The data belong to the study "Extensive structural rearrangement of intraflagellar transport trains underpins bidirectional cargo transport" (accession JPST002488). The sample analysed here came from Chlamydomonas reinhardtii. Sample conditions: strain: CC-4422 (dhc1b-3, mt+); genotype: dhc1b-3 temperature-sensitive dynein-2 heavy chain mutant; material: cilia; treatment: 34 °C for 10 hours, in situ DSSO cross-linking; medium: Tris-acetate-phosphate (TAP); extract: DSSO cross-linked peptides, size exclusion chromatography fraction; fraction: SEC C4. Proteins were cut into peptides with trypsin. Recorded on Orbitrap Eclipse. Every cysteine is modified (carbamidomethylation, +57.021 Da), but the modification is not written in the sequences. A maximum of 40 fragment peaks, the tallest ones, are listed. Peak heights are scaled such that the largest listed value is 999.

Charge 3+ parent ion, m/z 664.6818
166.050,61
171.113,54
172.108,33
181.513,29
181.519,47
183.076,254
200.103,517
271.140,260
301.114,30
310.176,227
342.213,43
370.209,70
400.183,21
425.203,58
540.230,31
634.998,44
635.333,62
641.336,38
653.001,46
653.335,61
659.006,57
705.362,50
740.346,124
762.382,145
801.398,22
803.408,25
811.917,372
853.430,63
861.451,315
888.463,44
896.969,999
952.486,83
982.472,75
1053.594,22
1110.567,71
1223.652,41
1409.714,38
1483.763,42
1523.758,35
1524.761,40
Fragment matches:
310.176: y2+ +YK
425.203: y3+ +D
540.230: y4+ +D
740.346: y6+ +SL
853.430: y7+ +I
982.472: y8+ +E
1110.567: y9+ +K
1223.652: y10+ +I
1409.714: y12+ +GE
705.362: y12++
1523.758: y13+ +N
762.382: y13++
811.917: y14++ +V
861.451: y15++ +V
896.969: y16++ +A
200.103: b2+ +AQ
271.140: b3+ +A
370.209: b4+ +V
803.408: y14-NH3++
888.463: y16-NH3++
952.486: y17-NH3++
183.076: b2-NH3+
172.108: a2+
342.213: a4+
659.006: precursor-NH3+++
171.113: AV internal
301.114: NGE internal
400.183: VNGE internal
1524.761: y13+ iso1
Top candidate: AQAVVNGEIKEISLDDYK - secure
Modified residues: none | Theoretical neutral mass: 1991.0211 Da | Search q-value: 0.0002 | From protein: Peroxiredoxin (CHLRE_02g114600v5, A8I2V3) | Position in protein: 14-31